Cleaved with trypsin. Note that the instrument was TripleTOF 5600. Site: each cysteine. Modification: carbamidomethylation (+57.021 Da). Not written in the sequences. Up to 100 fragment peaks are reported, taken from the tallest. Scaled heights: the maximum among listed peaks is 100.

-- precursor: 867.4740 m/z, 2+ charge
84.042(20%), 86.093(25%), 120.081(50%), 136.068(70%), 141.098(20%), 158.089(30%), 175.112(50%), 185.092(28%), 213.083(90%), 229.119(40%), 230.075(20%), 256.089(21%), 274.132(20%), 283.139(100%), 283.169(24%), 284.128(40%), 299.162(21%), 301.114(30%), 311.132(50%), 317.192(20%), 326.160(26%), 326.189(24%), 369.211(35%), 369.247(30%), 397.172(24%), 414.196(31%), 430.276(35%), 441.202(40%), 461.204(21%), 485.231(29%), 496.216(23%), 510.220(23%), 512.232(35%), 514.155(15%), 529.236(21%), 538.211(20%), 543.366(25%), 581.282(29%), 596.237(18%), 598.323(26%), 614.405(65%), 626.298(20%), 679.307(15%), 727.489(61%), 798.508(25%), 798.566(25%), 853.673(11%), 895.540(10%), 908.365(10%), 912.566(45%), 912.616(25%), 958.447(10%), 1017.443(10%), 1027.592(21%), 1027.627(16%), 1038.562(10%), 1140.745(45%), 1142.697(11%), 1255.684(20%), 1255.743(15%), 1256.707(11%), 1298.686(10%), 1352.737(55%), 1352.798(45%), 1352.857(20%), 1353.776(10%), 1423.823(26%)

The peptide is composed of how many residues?
16 residues in total.

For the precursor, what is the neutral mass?
From (m/z − 1.00728) × 2 we get 1732.933 Da.

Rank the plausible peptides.
YFAPDIDNAIALLAAR
Confidence: 99%

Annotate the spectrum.
imm F (120.081), a2 (283.139), DNA internal (301.114), y3 (317.192), AIAL internal (369.247), IDNA internal (414.196), y4 (430.276), y5 (543.366), y6 (614.405), y7 (727.489), y8 (798.508), y9-NH3 (895.540), y9 (912.566), y10 (1027.592), y12 (1255.684), y13 (1352.737)

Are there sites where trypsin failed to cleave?
No.

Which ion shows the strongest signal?
The ion a2 gives the peak at m/z 283.139; it corresponds to the first 2 residues (YF), charge 1+, minus CO.

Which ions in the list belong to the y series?
y3, y4, y5, y6, y7, y8, y9, y10, y12 and y13.

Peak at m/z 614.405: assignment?
Ion: y6. m/z: 614.405. Corresponds to the last 6 residues (ALLAAR), charge 1+.